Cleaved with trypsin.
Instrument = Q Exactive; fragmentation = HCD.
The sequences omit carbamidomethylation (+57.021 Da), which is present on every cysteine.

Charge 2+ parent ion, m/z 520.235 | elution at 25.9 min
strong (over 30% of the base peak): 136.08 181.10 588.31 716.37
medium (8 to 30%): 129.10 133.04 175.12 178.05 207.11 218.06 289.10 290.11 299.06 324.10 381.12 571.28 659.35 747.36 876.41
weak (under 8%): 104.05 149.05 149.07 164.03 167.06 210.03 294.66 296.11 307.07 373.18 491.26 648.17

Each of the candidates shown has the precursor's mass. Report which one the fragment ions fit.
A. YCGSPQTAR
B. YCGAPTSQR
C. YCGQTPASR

B fits best. b and y ions matched in the spectrum: 6 for A, 9 for B and 6 for C.

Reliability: confident, 99%
Peak identities: [(133.04, "imm. C(cam)"), (136.08, "imm. Y"), (175.12, "y1"), (218.06, "int CG"), (289.10, "int CGA"), (294.66, "y5(2+)"), (296.11, "a2"), (324.10, "b2"), (373.18, "y3-NH3"), (381.12, "b3"), (491.26, "y4"), (571.28, "y5-NH3"), (588.31, "y5"), (659.35, "y6"), (716.37, "y7"), (876.41, "y8")]